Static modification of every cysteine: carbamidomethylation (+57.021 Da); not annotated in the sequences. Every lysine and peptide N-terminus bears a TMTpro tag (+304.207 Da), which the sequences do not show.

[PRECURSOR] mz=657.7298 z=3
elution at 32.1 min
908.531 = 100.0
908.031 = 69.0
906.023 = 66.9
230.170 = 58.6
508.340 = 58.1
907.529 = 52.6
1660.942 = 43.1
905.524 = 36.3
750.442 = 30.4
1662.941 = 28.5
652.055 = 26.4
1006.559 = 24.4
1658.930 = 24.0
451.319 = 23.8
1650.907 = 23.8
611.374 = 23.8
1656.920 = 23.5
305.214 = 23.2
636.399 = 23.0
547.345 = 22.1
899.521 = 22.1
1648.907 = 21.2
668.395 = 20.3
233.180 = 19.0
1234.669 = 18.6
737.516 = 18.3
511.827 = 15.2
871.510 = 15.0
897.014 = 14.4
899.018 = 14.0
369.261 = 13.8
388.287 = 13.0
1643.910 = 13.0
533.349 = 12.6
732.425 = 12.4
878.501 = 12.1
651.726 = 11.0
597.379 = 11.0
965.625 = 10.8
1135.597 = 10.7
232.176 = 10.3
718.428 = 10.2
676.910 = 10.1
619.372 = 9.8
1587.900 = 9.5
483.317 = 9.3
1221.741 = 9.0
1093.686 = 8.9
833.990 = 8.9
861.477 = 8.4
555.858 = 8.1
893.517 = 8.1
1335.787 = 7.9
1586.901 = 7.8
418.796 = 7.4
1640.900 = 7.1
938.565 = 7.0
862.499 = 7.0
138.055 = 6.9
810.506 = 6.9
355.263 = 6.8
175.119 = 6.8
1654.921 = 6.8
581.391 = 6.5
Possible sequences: {"KVEGAQNQGK": "firm, 99%"}
Matched intensity: 36% | Bond coverage: 9 of 9 | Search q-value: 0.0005 | Measured neutral mass: 1970.168 Da | Order not shown by the fragments: none
Labelled peaks: 451.319: y1 | 508.340: y2 | 636.399: y3 | 750.442: y4 | 878.501: y5 | 1006.559: y7 | 1135.597: y8 | 1234.669: y9 | 737.516: b1 | 369.261: b1++ | 418.796: b2++ | 965.625: b3 | 483.317: b3++ | 511.827: b4++ | 1093.686: b5 | 547.345: b5++ | 1221.741: b6 | 611.374: b6++ | 1335.787: b7 | 668.395: b7++ | 732.425: b8++ | 619.372: y3-NH3 | 861.477: y5-NH3 | 651.726: p-H2O+++ | 652.055: p-NH3+++ | 305.214: whole tag

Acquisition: The sample was obtained from Homo sapiens. Digestion was done with trypsin. Mass spectrometer: Orbitrap Exploris 480. Fragmentation method: HCD.